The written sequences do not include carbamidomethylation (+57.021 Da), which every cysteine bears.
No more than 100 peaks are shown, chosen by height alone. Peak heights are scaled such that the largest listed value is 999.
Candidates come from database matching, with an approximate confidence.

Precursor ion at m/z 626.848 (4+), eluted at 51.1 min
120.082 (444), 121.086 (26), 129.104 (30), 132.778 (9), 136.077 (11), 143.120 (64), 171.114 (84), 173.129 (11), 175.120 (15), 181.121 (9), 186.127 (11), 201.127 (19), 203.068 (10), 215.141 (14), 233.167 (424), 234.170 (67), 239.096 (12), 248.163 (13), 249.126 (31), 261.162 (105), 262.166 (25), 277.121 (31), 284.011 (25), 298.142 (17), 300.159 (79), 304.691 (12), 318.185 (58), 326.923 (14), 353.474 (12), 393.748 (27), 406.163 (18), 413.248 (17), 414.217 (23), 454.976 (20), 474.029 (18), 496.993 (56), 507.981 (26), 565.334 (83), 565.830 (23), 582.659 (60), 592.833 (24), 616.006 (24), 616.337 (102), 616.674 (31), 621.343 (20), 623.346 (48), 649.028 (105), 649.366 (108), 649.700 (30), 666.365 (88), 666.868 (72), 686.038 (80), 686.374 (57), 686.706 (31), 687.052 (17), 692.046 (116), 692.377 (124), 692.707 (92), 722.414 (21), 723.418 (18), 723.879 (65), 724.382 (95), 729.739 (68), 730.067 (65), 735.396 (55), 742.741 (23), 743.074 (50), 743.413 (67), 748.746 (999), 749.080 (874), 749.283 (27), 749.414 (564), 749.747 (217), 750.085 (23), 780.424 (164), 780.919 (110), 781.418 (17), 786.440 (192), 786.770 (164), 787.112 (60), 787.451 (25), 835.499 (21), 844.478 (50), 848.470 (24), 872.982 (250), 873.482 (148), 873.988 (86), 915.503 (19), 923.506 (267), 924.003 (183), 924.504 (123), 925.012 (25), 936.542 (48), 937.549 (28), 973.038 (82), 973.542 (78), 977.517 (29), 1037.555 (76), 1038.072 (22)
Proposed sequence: FLGLEVTGKLDSDTLEVMRKPR
Conf.: 0.99
Competing matches: -
Mods: none | Chemical formula: C110H186N30O34S | Calculated mass: 2503.3468 Da | Intensity explained: 84% | Cleavages seen: 15 of 21 | Organism: Homo sapiens | Observed mass: 2503.363 Da | Order taken from the database: S12-D13, T14-E16, V17-M18, R19-P21
Fragment assignments:
Imm-F: 120.082
Imm-F 13C: 121.086
LG-CO internal: 143.120
LG internal: 171.114
VT-CO internal: 173.129
y1: 175.120
y4³⁺: 186.127
VT internal: 201.127
DS internal: 203.068
TL internal: 215.141
a2: 233.167
a2 13C: 234.170
b2: 261.162
b2 13C: 262.166
GLE internal: 300.159
b3: 318.185
y6²⁺: 393.748
y9²⁺: 565.334
y9²⁺ 13C: 565.830
y16³⁺: 616.006
y17³⁺: 649.028
y17³⁺ 13C: 649.366
y17³⁺ 13C2: 649.700
y11²⁺: 666.365
y11²⁺ 13C: 666.868
y18³⁺: 692.046
y18³⁺ 13C: 692.377
y18³⁺ 13C2: 692.707
y12²⁺: 723.879
y12²⁺ 13C: 724.382
y19³⁺: 729.739
y19³⁺ 13C: 730.067
y20³⁺: 748.746
y20³⁺ 13C: 749.080
y20³⁺ 13C2: 749.414
y20³⁺ 13C3: 749.747
y13²⁺: 780.424
y13²⁺ 13C: 780.919
y13²⁺ 13C2: 781.418
y21³⁺: 786.440
y21³⁺ 13C: 786.770
y14²⁺: 844.478
y15²⁺: 872.982
y15²⁺ 13C: 873.482
y15²⁺ 13C2: 873.988
y16²⁺: 923.506
y16²⁺ 13C: 924.003
y16²⁺ 13C2: 924.504
y16²⁺ 13C3: 925.012
y17²⁺: 973.038
y17²⁺ 13C: 973.542
y18²⁺: 1037.555

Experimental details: Biological source: Homo sapiens. Cleaved with trypsin. The spectra were recorded with HCD fragmentation.